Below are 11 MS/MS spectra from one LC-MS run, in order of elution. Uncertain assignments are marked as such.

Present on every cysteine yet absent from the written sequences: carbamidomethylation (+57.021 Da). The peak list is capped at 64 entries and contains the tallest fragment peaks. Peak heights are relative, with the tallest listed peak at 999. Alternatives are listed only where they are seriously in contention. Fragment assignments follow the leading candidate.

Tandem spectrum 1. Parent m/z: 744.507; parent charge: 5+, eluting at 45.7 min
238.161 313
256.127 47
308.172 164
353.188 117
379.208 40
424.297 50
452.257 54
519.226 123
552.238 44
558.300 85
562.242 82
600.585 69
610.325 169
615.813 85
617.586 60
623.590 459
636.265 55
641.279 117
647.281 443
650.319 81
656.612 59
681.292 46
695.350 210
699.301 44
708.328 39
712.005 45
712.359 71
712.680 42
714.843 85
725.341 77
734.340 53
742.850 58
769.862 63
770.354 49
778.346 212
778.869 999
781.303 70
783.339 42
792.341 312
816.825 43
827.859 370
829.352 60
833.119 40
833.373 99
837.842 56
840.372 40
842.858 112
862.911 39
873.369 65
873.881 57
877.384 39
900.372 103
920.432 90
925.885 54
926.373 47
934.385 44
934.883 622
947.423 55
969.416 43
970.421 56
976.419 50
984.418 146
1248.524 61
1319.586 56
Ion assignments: 934.883 b17-98^2, 238.161 y2, 308.172 b3, 984.418 b18-98^2, 519.226 b14^3, 842.858 b15^2, 900.372 b16^2, 562.242 b15^3, 600.585 b16^3, 783.339 y14-17^2, 379.208 b4, 708.328 b7
Candidate: GHLAEAEGHR(+6)DTCDEDS(ph)VAGESDR(+6)IDDGT(ph)VNGR(+6) (40%); else GHLAEAEGHR(+6)DTCDEDS(ph)VAGES(ph)DR(+6)IDDGTVNGR(+6) (20%)

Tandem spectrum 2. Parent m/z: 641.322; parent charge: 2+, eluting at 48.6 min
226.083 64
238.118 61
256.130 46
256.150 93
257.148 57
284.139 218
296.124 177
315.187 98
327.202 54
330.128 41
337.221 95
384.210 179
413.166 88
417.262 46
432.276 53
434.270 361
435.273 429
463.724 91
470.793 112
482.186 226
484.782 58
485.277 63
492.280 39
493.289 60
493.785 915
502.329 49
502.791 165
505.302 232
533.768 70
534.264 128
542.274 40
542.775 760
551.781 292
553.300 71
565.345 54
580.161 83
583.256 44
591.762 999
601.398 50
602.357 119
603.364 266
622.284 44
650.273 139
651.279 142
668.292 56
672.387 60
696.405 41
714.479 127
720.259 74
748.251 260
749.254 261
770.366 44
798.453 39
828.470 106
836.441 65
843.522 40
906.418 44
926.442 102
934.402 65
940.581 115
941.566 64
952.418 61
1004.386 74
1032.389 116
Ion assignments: 505.302 y9-98^2, 714.479 y6, 940.581 y8, 470.793 y8^2, 601.398 y5, 502.329 y4, 843.522 y7
Candidate: SSS(ph)PELVTHLK(+4) (60%); else S(ph)SSPELVTHLK(+4) (10%)

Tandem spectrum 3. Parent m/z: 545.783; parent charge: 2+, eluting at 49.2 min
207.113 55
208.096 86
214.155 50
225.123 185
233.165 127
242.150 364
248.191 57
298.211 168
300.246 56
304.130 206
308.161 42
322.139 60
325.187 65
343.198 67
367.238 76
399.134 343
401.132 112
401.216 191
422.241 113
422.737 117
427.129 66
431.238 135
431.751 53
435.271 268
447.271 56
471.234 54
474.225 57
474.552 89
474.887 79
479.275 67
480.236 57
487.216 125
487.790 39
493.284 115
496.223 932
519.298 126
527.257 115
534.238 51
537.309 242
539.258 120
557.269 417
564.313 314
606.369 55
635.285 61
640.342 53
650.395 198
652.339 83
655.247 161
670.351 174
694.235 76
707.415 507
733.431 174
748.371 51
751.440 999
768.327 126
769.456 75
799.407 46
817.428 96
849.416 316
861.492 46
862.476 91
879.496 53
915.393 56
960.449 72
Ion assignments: 751.440 y7-98, 242.150 b2, 849.416 y7, 537.309 y5-98, 650.395 y6-98, 225.123 b2-17, 367.238 y3, 960.449 y8-17, 343.198 b3, 325.187 b3-18, 635.285 y5, 480.236 y8-18^2, 879.496 y8-98, 748.371 y6, 534.238 y4, 214.155 a2
Candidate: IQTLTS(ph)SVR(+6) (80%); else IQTLTSS(ph)VR(+6) (10%)
Protein: NADPH--cytochrome P450 reductase (POR, P16435)

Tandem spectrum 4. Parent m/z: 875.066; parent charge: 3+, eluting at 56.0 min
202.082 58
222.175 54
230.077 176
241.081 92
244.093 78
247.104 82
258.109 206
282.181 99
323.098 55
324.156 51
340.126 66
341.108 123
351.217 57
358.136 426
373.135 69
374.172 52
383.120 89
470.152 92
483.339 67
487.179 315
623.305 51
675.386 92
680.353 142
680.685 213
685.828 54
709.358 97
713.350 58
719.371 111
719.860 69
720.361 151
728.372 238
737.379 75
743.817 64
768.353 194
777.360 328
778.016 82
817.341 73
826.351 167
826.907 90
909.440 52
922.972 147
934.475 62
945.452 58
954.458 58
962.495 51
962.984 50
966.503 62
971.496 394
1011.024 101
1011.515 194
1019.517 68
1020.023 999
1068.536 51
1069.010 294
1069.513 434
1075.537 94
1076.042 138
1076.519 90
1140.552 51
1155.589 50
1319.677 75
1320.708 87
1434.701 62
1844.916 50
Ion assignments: 1020.023 y18-98^2, 1069.513 y18^2 M+1, 358.136 b3, 971.496 y17-98^2, 487.179 b4, 1069.010 y18^2, 258.109 int(QE), 230.077 b2, 922.972 y16-98^2, 341.108 b3-17, 470.152 b4-17, 244.093 int(DQ), 1319.677 y11-98, 373.135 int(DQE), 483.339 y4, 340.126 b3-18, 1434.701 y12-98, 202.082 a2, 351.217 y3, 222.175 y2, 623.305 int(PPEALD), 324.156 int(EPP), 1844.916 y16-98
Candidate: NDQEPPPEALDFS(ph)DDEK(+4)EK(+4)EAK(+4) (90%)
Modifications: phosphorylation on S13, a SILAC label on K17, a SILAC label on K19 and a SILAC label on K22; Cleavages seen: 6 of 21; Protein: H/ACA ribonucleoprotein complex non-core subunit NAF1 (NAF1, Q96HR8); Residues whose order the peaks leave open: N1-D2, P5-E18, A21-K22

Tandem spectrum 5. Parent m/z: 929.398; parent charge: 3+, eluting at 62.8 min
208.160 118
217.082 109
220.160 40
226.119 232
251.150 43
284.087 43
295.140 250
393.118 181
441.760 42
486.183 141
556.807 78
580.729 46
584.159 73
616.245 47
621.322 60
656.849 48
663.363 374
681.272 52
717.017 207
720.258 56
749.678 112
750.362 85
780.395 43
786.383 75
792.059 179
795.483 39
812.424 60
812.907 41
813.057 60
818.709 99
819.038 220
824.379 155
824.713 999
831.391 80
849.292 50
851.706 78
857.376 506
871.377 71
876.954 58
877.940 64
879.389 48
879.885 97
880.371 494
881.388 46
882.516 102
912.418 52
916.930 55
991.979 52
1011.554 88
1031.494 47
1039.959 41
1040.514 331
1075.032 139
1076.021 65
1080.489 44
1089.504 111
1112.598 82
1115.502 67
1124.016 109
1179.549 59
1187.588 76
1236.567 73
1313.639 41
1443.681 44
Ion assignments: 857.376 y22^3, 663.363 y6, 1040.514 y19-98^2, 393.118 int(PQS(ph)), 208.160 y2, 1089.504 y19^2, 217.082 b2, 1124.016 y20-98^2, 882.516 y8, 1011.554 y9, 1112.598 y10, 556.807 y10^2, 1236.567 y22-98^2, 621.322 y11^2, 812.424 y15-98^2, 720.258 int(PQS(ph)PTE), 916.930 y16-18^2, 991.979 y18-98^2, 656.849 y12^2, 1080.489 b10-98, 441.760 y8^2, 795.483 y7
Candidate: SEPQS(ph)PTEELS(ph)EAETESK(+4)PQTEGK(+4) (95%)
Modifications: phosphorylation on S5, phosphorylation on S11, a SILAC label on K18 and a SILAC label on K24; Cleavages seen: 10 of 23; Protein: Sorting nexin-19 (SNX19, Q92543); Residues whose order the peaks leave open: S1-E2, P3-S5, P6-E12, P19-E22, G23-K24

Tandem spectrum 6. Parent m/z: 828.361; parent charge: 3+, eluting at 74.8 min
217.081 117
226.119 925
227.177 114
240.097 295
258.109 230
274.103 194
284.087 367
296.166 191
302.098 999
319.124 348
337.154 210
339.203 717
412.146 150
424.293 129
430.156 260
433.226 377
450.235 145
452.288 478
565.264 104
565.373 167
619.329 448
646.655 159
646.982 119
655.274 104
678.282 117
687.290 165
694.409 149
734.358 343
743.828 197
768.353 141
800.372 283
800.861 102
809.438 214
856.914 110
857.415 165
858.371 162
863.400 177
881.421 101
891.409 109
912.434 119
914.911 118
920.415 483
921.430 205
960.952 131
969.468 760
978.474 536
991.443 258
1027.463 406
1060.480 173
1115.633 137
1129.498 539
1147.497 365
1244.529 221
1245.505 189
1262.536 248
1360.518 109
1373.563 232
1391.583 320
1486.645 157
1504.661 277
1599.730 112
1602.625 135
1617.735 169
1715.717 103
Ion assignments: 302.098 b3, 226.119 int(QP), 339.203 int(PQI), 978.474 y18-98^2, 920.415 y8, 452.288 int(PQIL), 619.329 y5, 1027.463 y18^2, 433.226 y3, 284.087 b3-18, 1147.497 y11-98, 734.358 y6, 1391.583 y13-98, 240.097 int(EQ-18), 1504.661 y14-98, 430.156 b4, 991.443 y9, 1262.536 y12-98, 258.109 int(EQ), 274.103 a3, 296.166 y2, 1245.505 y11, 863.400 y7, 1060.480 y10-98, 1617.735 y15-98, 565.373 int(PQILL), 858.371 y15^2, 412.146 b4-18, 768.353 b7, 1602.625 y14, 914.911 y16^2, 227.177 int(IL), 1360.518 y12, 655.274 b6, 1715.717 y15, 881.421 b8
Candidate: DGEQPQILLEDSS(ph)AGEDSVHDR(+6) (95%)
Modifications: phosphorylation on S13 and a heavy SILAC label on R22; Cleavages seen: 14 of 21; Protein: Ubiquitin carboxyl-terminal hydrolase 47 (USP47, Q96K76); Residues whose order the peaks leave open: D1-E3, P5-Q6, L9-E10, S12-S13, S18-V19, D21-R22

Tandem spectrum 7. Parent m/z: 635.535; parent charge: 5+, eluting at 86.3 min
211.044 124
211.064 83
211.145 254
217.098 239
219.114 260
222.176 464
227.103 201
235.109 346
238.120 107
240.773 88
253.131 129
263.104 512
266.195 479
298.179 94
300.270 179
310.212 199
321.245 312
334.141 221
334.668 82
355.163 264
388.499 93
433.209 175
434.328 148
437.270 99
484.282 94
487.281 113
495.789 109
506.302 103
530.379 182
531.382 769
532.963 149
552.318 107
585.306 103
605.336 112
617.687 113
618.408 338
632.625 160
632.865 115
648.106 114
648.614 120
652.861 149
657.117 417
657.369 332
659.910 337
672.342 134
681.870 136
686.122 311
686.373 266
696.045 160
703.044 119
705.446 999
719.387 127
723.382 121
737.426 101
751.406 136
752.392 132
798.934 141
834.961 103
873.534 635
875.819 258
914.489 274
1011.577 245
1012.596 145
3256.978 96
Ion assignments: 705.446 y7, 531.382 y5, 873.534 y9, 266.195 y5^2, 222.176 y2, 618.408 y6, 321.245 y3, 914.489 y25^3, 355.163 int(PEQ), 334.141 int(AFD), 310.212 int(PLV), 433.209 b4, 434.328 y4, 752.392 y21^3, 487.281 int(PEQK(+4)), 437.270 y9^2, 298.179 int(SPL)
Candidate: VAFDPEQK(+4)PLHGVLK(+4)T(ph)PTSS(ph)PASSPLVAK(+4) (45%); else VAFDPEQK(+4)PLHGVLK(+4)T(ph)PTS(ph)SPASSPLVAK(+4) (10%); else VAFDPEQK(+4)PLHGVLK(+4)TPT(ph)SS(ph)PASSPLVAK(+4) (10%); else VAFDPEQK(+4)PLHGVLK(+4)TPTS(ph)S(ph)PASSPLVAK(+4) (10%)

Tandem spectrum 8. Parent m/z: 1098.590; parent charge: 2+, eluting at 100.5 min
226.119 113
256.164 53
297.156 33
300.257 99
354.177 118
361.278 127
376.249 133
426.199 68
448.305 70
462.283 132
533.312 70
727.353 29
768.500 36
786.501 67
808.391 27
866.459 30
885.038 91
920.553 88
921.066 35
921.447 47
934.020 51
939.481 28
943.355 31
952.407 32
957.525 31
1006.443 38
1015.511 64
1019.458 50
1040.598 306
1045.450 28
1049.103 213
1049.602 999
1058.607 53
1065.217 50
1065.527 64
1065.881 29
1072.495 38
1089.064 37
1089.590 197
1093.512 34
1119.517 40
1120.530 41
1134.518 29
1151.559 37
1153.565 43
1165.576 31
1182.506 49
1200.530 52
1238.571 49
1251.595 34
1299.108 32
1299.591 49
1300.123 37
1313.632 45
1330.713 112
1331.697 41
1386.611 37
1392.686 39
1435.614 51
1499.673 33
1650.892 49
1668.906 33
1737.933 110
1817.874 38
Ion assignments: 1049.602 precursor-98^2, 1089.590 precursor-18^2, 361.278 y3, 226.119 int(PQ), 1330.713 b12, 1737.933 b16-98, 885.038 y16-98^2, 920.553 y17-98^2, 934.020 y16^2, 1650.892 b15-18, 1817.874 b16-18, 768.500 y7-98, 1668.906 b15, 957.525 b9, 866.459 y7, 939.481 b9-18
Candidate: EEAPASPLR(+6)PLYPQIS(ph)PLK(+4) (70%)

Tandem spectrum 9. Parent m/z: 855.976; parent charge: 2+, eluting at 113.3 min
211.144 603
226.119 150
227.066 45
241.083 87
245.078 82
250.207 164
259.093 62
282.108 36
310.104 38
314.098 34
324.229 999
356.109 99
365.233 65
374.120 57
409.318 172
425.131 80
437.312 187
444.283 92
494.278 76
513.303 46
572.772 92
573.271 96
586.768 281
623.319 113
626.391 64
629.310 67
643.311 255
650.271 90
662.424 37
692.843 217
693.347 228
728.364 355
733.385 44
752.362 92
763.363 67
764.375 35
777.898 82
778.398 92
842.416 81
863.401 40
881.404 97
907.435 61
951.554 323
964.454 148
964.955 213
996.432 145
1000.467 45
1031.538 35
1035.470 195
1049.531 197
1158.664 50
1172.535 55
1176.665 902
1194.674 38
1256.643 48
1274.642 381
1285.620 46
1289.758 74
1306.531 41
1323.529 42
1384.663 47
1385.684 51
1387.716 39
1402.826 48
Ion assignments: 324.229 b3, 1176.665 y11-98, 211.144 b2, 1274.642 y11, 951.554 y9-98, 1049.531 y9, 437.312 b4, 409.318 a4, 226.119 int(PQ), 444.283 y4, 1289.758 y12-98, 629.310 y11-17^2, 626.391 y6-98, 1402.826 y13-98, 513.303 y5-98, 1387.716 y12, 662.424 b6
Candidate: PLLLPQPEVLS(ph)PTVK (98%)
Modifications: phosphorylation on S11; Cleavages seen: 5 of 14; Protein: MAX gene-associated protein (MGA, Q8IWI9); Residues whose order the peaks leave open: P1-L2, P5-Q6, P7-S11, P12-K15

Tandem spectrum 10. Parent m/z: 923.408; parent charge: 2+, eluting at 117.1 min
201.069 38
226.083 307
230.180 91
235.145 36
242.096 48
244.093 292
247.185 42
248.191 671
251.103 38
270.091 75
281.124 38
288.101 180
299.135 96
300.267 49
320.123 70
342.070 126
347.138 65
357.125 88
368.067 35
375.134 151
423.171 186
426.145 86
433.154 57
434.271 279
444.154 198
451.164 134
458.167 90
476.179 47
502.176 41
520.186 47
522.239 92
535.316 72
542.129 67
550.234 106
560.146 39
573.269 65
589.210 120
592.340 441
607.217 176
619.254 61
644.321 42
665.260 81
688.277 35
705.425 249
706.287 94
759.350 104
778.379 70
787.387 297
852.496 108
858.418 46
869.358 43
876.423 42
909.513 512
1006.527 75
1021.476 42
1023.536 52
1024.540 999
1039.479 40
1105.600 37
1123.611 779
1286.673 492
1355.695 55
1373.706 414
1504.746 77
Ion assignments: 1024.540 y9, 1123.611 y10, 248.191 y2, 909.513 y8, 1286.673 y11, 592.340 y5, 1373.706 y12, 787.387 y14-98^2, 244.093 b3-98, 434.271 y3, 705.425 y6, 375.134 b4-98, 342.070 b3, 852.496 y7, 230.180 y2-18, 1504.746 y13, 1006.527 y9-18, 535.316 y4, 320.123 int(DGF), 542.129 b5-18, 1355.695 y12-18, 560.146 b5, 251.103 int(SY), 1105.600 y10-18
Candidate: SSS(ph)MSYVDGFIGTWPK(+4) (75%); else SS(ph)SMSYVDGFIGTWPK(+4) (15%); else S(ph)SSMSYVDGFIGTWPK(+4) (10%)
Protein: Calmodulin-regulated spectrin-associated protein 2 (CAMSAP2, Q08AD1)

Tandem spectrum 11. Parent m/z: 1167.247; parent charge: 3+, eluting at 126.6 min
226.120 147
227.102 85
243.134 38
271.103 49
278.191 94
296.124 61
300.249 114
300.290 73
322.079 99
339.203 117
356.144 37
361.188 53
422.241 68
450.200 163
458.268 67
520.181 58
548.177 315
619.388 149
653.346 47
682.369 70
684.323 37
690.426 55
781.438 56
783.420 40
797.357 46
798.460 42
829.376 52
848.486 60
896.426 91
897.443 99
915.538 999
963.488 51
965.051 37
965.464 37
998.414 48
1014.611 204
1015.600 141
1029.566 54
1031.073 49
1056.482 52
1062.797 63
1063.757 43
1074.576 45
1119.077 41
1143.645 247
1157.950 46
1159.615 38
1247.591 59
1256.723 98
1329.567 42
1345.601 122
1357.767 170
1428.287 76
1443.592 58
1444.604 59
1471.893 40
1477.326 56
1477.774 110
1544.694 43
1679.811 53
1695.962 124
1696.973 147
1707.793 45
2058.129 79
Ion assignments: 915.538 y8, 548.177 b5, 1143.645 y10, 1014.611 y9, 1357.767 y12, 450.200 b5-98, 619.388 y5, 226.120 int(PQ), 1696.973 y15 M+1, 1695.962 y15, 1345.601 b13-98, 339.203 int(PLQ), 322.079 b3, 1256.723 y11, 227.102 int(PE), 458.268 y8^2, 848.486 y15^2, 1444.604 b13 M+1, 520.181 a5, 1443.592 b13, 690.426 y6, 243.134 int(LE)
Candidate: GPS(ph)PEPPPS(ph)PLQVPTYPQLTLEVPQAPEVLR(+6) (90%)
Modifications: phosphorylation on S3, phosphorylation on S9 and a heavy SILAC label on R31; Cleavages seen: 11 of 30; Protein: Nck-associated protein 5-like (NCKAP5L, Q9HCH0); Residues whose order the peaks leave open: G1-S3, P4-E5, P6-V13, P14-Y16, P17-L19, P24-Q25, P27-R31

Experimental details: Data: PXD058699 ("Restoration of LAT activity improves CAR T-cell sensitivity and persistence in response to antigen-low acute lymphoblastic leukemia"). The origin of the sample is Homo sapiens. Sample details: strain: Jurkat (CD22BBz CAR clone) co-incubated with NALM6; material: cells; time: 15 min co-incubation; extract: phosphopeptides (TiO2 and Fe-NTA enrichment); fraction: high pH fraction 5. Protease used: trypsin. Acquired on Q Exactive HF-X with HCD.